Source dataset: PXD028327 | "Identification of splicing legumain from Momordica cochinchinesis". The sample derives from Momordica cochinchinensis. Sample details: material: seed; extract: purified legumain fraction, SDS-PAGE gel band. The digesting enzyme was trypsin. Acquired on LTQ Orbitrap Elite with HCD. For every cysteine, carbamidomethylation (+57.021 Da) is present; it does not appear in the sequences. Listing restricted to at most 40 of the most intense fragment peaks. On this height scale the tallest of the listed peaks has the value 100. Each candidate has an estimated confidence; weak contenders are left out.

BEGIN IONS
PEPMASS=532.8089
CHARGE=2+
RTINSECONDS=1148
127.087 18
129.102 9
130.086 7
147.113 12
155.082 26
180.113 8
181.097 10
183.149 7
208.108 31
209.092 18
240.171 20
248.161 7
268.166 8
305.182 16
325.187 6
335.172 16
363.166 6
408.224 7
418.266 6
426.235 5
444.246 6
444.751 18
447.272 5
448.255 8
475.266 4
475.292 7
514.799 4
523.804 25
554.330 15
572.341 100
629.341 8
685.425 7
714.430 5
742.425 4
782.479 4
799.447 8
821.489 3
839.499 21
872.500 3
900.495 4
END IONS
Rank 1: QPGPLPGLGTK
Estimated probability: 99%
PTMs: none | Calculated mass: 1063.6026 Da | Intensity explained: 77% | Bonds covered: 9 of 10 | Measured neutral mass: 1063.603 Da
Annotated peaks: internal PG-CO (127.09); y1-H2O+ (129.10); y1-NH3+ (130.09); y1+ (147.11); internal PG (155.08); b2-H2O+ (208.11); b2-NH3+ (209.09); y2+ (248.16); internal GPL (268.17); y3+ (305.18); internal PGLG (325.19); b4-NH3+ (363.17); y4+ (418.27); internal PGLGT (426.24); b5-H2O+ (475.27); y5+ (475.29); precursor-H2O++ (523.80); y6-H2O+ (554.33); y6+ (572.34); b7-H2O+ (629.34); y7+ (685.43); b8-H2O+ (742.43); y8+ (782.48); b9-H2O+ (799.45); y9-H2O+ (821.49); y9+ (839.50); b10-H2O+ (900.50)